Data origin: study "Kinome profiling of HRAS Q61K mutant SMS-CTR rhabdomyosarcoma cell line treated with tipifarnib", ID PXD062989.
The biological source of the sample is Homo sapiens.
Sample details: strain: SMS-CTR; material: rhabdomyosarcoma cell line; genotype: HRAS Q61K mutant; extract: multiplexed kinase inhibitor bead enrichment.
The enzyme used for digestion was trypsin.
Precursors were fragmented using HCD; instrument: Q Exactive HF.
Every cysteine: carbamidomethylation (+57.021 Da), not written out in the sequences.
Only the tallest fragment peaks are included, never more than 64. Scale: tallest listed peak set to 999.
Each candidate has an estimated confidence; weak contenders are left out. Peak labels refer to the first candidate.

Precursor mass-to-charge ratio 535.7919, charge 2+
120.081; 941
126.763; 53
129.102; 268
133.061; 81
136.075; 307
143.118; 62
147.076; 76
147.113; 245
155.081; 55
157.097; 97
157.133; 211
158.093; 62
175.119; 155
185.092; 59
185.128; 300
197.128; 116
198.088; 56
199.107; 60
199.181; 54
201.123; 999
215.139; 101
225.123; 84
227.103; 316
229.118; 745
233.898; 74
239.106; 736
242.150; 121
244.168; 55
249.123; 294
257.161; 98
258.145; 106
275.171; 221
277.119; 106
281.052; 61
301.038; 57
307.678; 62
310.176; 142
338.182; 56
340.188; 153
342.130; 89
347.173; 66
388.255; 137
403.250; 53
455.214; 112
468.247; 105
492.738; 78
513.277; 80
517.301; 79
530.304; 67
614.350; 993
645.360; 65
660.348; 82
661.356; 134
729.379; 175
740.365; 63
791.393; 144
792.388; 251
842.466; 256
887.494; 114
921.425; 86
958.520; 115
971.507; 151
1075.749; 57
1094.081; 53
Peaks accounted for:
y1 +K: 147.113
y2 +Q: 275.171
y3 +I: 388.255
y4 +E: 517.301
y5 +P: 614.350
y5^2: 307.678
y6 +D: 729.379
y7 +L: 842.466
y8 +E: 971.507
b2 +VE: 229.118
y1-H2O: 129.102
y2-H2O: 257.161
y2-NH3: 258.145
a2: 201.123
internal PEI: 340.188
internal DPE: 342.130
internal ELDP: 455.214
internal PEIQ: 468.247
Best match: VELDPEIQK
Match confidence: weak, 50%
Competing matches: VEIDPEIQK (weak, 50%)
Mass alone cannot separate the I and L versions.
Observed mass: 1069.569 Da